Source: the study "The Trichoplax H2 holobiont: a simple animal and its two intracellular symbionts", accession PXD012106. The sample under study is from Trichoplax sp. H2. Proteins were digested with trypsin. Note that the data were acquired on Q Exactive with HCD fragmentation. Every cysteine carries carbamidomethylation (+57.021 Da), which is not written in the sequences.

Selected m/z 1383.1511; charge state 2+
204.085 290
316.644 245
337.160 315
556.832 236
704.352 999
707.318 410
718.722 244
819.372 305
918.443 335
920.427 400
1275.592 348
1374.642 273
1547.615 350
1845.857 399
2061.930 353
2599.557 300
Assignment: AGAHGQNANVAQEELDEIVDSIEAER
P(correct): 90%
Close rivals: none in contention
PTMs: none | Molecular formula: C113H181N35O46 | Share of listed intensity explained: 71% | Cleavages seen: 7 of 25 | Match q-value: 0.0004 | Residues whose order the peaks leave open: A1-H4, G5-A8, N9-V10, A11-L15, D16-I18, S21-R26
Peak labels: y6 = 704.35, b8 = 707.32, b10 = 920.43, y16 = 1845.86, b20 = 2061.93, y11 = 1275.59, y8 = 918.44, b4 = 337.16, y7 = 819.37, prec-NH3 2+ = 1374.64